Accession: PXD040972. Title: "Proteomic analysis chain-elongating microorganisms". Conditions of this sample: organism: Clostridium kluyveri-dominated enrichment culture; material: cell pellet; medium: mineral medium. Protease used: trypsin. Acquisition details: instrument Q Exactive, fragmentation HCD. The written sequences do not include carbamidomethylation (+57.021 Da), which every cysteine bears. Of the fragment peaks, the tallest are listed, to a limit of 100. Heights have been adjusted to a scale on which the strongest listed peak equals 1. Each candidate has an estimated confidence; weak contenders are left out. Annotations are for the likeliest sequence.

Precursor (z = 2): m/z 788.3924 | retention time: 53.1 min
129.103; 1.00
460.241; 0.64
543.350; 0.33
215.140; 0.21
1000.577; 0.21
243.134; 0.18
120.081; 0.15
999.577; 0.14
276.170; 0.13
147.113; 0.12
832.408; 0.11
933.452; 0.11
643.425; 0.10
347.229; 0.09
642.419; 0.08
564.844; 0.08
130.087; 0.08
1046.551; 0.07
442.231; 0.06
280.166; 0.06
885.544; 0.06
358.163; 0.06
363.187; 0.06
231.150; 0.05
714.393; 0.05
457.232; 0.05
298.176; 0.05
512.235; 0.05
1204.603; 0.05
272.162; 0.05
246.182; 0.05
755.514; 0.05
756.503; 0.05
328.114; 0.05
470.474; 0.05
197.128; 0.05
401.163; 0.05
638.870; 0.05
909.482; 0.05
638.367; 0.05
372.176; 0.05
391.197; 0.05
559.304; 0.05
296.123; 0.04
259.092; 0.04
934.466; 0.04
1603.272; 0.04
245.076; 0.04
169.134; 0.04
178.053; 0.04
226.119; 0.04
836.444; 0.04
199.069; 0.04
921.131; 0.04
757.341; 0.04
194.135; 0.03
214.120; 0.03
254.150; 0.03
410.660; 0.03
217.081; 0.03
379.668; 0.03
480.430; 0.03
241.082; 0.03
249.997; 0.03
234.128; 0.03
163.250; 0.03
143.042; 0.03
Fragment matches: 129.10 is y1-H2O; 460.24 is y4; 215.14 is a2; 243.13 is b2; 147.11 is y1; 832.41 is y8; 933.45 is y9; 130.09 is y1-NH3; 442.23 is y4-H2O; 363.19 is y3; 512.24 is b5-H2O; 1204.60 is y12; 272.16 is internal-SAL; 372.18 is b3; 559.30 is y5; 254.15 is internal-SAL-H2O
Call: IEESALTGESVPSEK (confidence 0.99)
Modifications: none; Molecular formula: C66H110N16O28; Intensity explained: 48%; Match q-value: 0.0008; Measured neutral mass: 1574.770 Da; Order not shown by the fragments: I1-E2, S4-L6, G8-S10, S13-E14